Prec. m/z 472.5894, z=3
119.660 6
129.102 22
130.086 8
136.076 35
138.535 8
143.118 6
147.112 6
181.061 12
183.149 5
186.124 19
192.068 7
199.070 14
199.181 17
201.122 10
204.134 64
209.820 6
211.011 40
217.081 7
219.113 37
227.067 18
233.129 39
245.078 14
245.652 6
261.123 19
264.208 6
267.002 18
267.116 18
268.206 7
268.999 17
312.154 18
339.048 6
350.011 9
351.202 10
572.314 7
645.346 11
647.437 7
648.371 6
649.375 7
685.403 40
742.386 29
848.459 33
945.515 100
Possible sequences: {"EDILPYLRPDGK": "almost certain, 99%"}
Elemental formula: C64H102N16O20
Theoretical neutral mass: 1414.7456 Da
Precursor mass error: +0.5 ppm
Bonds covered: 7 of 11
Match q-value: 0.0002
Organism: Bacillus subtilis
Measured neutral mass: 1414.746 Da
Order not shown by the fragments: E1-D2, R8-D10
Matched peaks:
129.102: y1-H2O+
130.086: y1-NH3+
136.076: immonium Y
147.112: y1+
186.124: y2-H2O+
204.134: y2+
217.081: a2+
227.067: b2-H2O+
233.129: int(PY-CO)
245.078: b2+
261.123: int(PY)
572.314: y5+
685.403: y6+
742.386: int(PYLRPD)
848.459: y7+
945.515: y8+

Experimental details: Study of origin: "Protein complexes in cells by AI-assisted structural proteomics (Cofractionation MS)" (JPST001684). Origin (species): Bacillus subtilis subsp. subtilis str. 168. Conditions of this sample: strain: 168. Digested with trypsin. Instrument for these spectra: Q Exactive.